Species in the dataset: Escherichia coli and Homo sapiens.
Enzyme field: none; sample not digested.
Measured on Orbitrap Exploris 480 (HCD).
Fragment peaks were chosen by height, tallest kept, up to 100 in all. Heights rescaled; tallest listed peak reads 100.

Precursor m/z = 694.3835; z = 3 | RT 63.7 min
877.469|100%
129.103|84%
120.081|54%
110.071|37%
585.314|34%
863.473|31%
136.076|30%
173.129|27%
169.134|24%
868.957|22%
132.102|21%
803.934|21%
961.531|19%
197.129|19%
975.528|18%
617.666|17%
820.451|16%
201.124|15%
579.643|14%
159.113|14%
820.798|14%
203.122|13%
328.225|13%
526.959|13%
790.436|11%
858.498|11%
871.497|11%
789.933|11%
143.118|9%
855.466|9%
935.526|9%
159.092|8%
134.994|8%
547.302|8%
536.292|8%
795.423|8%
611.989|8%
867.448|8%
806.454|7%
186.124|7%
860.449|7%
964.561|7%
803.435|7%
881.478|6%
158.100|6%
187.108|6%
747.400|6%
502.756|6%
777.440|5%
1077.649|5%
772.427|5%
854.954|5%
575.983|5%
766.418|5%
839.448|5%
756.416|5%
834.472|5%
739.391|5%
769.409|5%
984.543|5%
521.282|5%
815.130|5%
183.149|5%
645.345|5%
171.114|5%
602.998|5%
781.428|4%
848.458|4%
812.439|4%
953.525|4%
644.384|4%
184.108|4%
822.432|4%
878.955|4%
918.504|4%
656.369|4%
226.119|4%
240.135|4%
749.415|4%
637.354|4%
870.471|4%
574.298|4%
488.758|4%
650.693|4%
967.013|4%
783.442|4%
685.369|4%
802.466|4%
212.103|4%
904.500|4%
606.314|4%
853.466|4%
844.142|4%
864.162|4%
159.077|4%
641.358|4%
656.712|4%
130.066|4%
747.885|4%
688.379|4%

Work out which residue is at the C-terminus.
Residue: leucine or isoleucine (L/I).

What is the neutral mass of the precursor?
It comes to 2080.129 Da, via (m/z − 1.00728) × 3.

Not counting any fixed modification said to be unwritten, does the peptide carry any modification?
No, none to report.

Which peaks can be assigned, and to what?
132.10,y1
328.23,y3
964.56,y8
1077.65,y9
871.50,y15++
935.53,y16++
656.37,y17+++
212.10,b2
867.45,b8
502.76,b9++
803.93,b14++
877.47,b15++
975.53,b17++
795.42,b14-NH3++
868.96,b15-NH3++
967.01,b17-NH3++
184.11,a2
839.45,a8
688.38,prec-H2O+++
110.07,Imm-H
120.08,Imm-F
136.08,Imm-Y

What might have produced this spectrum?
NPQTARQAHLYRGIFPVL (confidence 0.99)